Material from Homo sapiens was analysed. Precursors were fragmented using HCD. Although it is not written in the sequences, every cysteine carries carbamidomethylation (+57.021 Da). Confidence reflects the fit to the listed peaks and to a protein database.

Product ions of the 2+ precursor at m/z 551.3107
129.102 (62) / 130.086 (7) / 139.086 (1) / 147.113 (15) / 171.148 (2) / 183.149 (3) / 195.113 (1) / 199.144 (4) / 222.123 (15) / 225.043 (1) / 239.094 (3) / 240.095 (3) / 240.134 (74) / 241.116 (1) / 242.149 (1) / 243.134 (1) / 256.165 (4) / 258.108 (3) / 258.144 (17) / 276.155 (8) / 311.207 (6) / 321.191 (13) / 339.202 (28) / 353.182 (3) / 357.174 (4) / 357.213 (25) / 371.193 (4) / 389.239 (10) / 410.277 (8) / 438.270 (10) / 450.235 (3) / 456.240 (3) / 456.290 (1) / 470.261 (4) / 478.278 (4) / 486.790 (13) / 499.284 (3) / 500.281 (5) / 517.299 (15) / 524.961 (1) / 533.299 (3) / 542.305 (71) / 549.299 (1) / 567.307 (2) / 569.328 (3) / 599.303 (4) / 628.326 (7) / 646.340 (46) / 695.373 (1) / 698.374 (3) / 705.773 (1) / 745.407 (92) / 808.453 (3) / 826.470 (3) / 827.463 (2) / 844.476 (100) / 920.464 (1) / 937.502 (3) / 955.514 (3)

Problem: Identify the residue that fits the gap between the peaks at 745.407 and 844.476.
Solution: The spacing comes out at 99.069. That corresponds to valine (V), residue mass 99.068.

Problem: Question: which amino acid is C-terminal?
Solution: K = lysine.

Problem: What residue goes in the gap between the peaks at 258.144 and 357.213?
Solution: A difference of 99.069 is observed; it matches valine (V), residue mass 99.068.

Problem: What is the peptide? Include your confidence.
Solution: Q[Deamidated]KVVEQLEK (prob. 99%)

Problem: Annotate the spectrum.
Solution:
y1-H2O 129.102
y1-NH3 130.086
y1 147.113
internal-VV-CO 171.148
internal-VV 199.144
b2-H2O 240.134
b2-NH3 241.116
internal-QL 242.149
internal-LE 243.134
internal-EQ 258.108
b2 258.144
y2 276.155
b3-H2O 339.202
internal-EQL-H2O 353.182
internal-VEQ 357.174
b3 357.213
internal-EQL 371.193
y3 389.239
b4-H2O 438.270
internal-VEQL 470.261
y8-NH3 2+ 478.278
y8 2+ 486.790
y4-H2O 499.284
y4 517.299
p-H2O 2+ 542.305
b5-H2O 567.307
y5-H2O 628.326
y5 646.340
b6-H2O 695.373
y6 745.407
b7-H2O 808.453
b7 826.470
y7 844.476
b8-H2O 937.502
b8 955.514

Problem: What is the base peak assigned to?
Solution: m/z 844.476 is identified as y7, representing the last 7 residues (VVEQLEK), charge 1+.

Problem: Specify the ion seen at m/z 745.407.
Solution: m/z 745.407 corresponds to y6, i.e. the last 6 residues (VEQLEK), charge 1+.